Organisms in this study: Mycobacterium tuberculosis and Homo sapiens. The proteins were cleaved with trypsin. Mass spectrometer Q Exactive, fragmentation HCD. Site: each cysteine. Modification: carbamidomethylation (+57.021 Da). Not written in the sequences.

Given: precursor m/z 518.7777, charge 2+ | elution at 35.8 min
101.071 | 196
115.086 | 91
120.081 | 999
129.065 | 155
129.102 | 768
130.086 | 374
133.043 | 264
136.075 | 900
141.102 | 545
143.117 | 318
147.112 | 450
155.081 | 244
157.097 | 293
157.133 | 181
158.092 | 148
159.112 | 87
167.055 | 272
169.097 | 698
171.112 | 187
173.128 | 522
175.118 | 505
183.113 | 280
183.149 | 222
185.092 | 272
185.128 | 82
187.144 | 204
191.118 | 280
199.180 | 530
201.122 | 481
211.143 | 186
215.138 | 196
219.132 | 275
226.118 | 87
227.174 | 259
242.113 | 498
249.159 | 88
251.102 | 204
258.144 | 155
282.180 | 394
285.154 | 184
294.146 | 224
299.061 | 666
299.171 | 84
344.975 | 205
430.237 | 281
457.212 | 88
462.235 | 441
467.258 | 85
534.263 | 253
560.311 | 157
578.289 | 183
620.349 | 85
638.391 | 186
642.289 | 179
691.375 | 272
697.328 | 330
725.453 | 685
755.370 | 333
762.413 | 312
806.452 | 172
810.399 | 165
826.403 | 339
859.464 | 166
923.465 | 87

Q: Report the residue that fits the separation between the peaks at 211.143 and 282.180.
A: Gap 71.037: alanine (A), residue mass 71.037.

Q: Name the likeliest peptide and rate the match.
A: IPALNAYM(ox)K [99%]

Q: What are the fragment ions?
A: 147.112 (y1) | 294.146 (y2) | 457.212 (y3) | 642.289 (y5) | 755.370 (y6) | 826.403 (y7) | 923.465 (y8) | 462.235 (y8++) | 211.143 (b2) | 282.180 (b3) | 129.102 (y1-H2O) | 130.086 (y1-NH3) | 578.289 (y5-CH4SO) | 691.375 (y6-CH4SO) | 762.413 (y7-CH4SO) | 859.464 (y8-CH4SO) | 430.237 (y8-CH4SO++) | 183.149 (a2) | 299.171 (int ALN) | 467.258 (int PALNA) | 136.075 (Imm-Y)

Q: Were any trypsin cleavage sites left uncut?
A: The peptide contains none.